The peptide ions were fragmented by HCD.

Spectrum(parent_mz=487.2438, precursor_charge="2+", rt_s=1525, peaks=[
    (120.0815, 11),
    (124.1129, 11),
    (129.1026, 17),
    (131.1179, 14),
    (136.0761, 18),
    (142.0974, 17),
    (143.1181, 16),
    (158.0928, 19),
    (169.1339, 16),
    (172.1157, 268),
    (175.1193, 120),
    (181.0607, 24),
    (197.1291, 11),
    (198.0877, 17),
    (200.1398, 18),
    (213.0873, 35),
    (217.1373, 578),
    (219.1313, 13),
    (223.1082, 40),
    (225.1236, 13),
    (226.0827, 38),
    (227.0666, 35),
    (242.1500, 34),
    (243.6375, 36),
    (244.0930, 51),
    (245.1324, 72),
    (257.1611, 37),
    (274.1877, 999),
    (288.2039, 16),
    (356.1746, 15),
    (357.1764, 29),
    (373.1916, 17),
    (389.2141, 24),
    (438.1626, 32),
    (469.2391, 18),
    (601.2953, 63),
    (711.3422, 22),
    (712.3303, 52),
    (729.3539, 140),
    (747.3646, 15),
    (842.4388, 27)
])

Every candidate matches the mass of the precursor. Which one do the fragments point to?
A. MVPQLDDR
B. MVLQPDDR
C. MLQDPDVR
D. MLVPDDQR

C, sequence MLQDPDVR.

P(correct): 99%
Marked peaks:
- 158.0928: y1-NH3
- 175.1193: y1
- 213.0873: internal DP
- 217.1373: a2
- 242.1500: internal LQ
- 243.6375: y4++
- 244.0930: internal QD
- 245.1324: b2
- 257.1611: y2-NH3
- 274.1877: y2
- 356.1746: y6-H2O++
- 357.1764: internal LQD
- 373.1916: b3
- 389.2141: y3
- 469.2391: y4-NH3
- 601.2953: y5
- 711.3422: y6-H2O
- 712.3303: y6-NH3
- 729.3539: y6
- 842.4388: y7